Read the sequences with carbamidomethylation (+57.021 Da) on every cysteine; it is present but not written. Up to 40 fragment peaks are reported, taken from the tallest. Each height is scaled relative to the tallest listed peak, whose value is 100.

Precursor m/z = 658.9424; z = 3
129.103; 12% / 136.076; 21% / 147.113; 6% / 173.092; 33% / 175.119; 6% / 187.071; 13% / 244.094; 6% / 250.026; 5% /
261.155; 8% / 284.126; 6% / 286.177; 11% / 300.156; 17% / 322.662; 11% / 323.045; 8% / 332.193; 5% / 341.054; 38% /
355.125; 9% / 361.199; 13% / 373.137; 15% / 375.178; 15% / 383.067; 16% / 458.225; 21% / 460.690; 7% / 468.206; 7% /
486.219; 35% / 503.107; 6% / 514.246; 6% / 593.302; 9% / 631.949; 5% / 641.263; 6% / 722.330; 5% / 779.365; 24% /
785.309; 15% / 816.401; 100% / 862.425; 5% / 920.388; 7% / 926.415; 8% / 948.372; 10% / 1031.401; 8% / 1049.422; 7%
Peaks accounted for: 147.113 is y1; 261.155 is y2; 332.193 is y3; 593.302 is y5; 779.365 is y7; 926.415 is y8; 244.094 is b3; 785.309 is b8; 948.372 is b9; 1049.422 is b10; 129.103 is y1-H2O; 1031.401 is b10-H2O; 136.076 is immonium Y
Suggested sequence: AGDTHSTDYTM[+15.9949]GEW[+3.9949]AANK
Posterior probability: 85%
Molecular formula: C81H119N23O33S | Monoisotopic mass: 1973.8061 Da | Precursor mass error: -0.4 ppm | Explained intensity: 25% | Cleavages seen: 9 of 17 | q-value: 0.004 | Protein: Extracellular metalloproteinase NpI (NpI, Q2U1G7) | Location: 473-490 | Order not shown by the fragments: A1-D3, T4-D8, G12-E13, W14-A15

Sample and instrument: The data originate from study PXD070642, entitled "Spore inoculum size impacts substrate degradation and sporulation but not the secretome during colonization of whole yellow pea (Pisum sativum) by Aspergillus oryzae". The study covers Lathyrus oleraceus and Aspergillus oryzae RIB40. Experimental condition: material: aqueous extract of colonized pea; time: 7 days; medium: whole yellow pea (solid-state fermentation). The peptides result from digestion with trypsin. Which instrument? Orbitrap Exploris 480.